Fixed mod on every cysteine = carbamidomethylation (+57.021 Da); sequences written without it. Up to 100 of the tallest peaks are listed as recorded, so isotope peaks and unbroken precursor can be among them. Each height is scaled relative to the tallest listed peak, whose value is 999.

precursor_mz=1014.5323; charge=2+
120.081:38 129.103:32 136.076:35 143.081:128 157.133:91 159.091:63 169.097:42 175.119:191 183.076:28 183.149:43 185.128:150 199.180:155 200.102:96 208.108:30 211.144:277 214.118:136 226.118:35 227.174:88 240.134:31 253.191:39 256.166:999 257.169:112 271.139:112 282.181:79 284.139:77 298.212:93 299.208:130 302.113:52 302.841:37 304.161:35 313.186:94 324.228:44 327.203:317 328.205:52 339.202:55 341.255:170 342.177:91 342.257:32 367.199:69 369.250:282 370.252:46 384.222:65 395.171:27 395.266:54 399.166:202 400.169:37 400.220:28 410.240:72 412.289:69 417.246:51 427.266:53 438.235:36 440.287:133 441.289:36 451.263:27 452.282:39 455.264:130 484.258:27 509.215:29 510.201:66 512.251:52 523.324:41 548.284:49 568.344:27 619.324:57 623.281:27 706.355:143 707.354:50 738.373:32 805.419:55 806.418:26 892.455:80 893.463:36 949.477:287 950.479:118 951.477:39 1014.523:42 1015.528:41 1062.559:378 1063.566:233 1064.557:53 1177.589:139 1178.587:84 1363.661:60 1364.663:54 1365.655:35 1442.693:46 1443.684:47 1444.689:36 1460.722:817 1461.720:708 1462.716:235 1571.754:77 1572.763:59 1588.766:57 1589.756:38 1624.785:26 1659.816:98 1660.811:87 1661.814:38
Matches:
- AALIAQPWDLGSVSAMLER: firm
Formula: C90H146N24O27S | Monoisotopic mass: 2027.0510 Da | Bonds covered: 17 of 18 | Protein: DNA gyrase subunit A (gyrA, B4EZ29) | Position in protein: 408-426 | Species: Proteus mirabilis | Precursor neutral mass: 2027.050 Da | Stretches of unproven order: none
Peaks accounted for: 175.119 -> y1 | 304.161 -> y2 | 417.246 -> y3 | 548.284 -> y4 | 619.324 -> y5 | 706.355 -> y6 | 805.419 -> y7 | 892.455 -> y8 | 949.477 -> y9 | 1062.559 -> y10 | 1177.589 -> y11 | 1363.661 -> y12 | 1460.722 -> y13 | 1588.766 -> y14 | 1659.816 -> y15 | 143.081 -> b2 | 256.166 -> b3 | 369.250 -> b4 | 440.287 -> b5 | 568.344 -> b6 | 400.220 -> y3-NH3 | 1443.684 -> y13-NH3 | 1571.754 -> y14-NH3 | 341.255 -> a4 | 412.289 -> a5 | 157.133 -> int AL-CO | 185.128 -> int AL | 199.180 -> int LI-CO | 200.102 -> int AQ | 226.118 -> int QP | 227.174 -> int LI | 284.139 -> int PW | 298.212 -> int ALI | 302.113 -> int WD | 313.186 -> int IAQ | 399.166 -> int PWD | 410.240 -> int IAQP | 512.251 -> int PWDL | 159.091 -> imm(W) | 257.169 -> b3 13C | 342.257 -> a4 13C | 370.252 -> b4 13C | 400.169 -> int PWD 13C | 441.289 -> b5 13C | 707.354 -> y6 13C | 806.418 -> y7 13C | 893.463 -> y8 13C | 950.479 -> y9 13C | 951.477 -> y9 13C2 | 1063.566 -> y10 13C | 1178.587 -> y11 13C | 1364.663 -> y12 13C | 1444.689 -> y13-NH3 13C | 1461.720 -> y13 13C | 1462.716 -> y13 13C2 | 1572.763 -> y14-NH3 13C | 1660.811 -> y15 13C | 1661.814 -> y15 13C2

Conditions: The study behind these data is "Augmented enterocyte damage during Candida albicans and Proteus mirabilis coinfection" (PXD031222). Species listed for the study: Candida albicans and Proteus mirabilis HI4320. Sample conditions: strain: HI4320; medium: KBM cell culture medium; treatment: none (unconditioned medium); time: 5 h. The protease here was trypsin. Spectra from Q Exactive HF.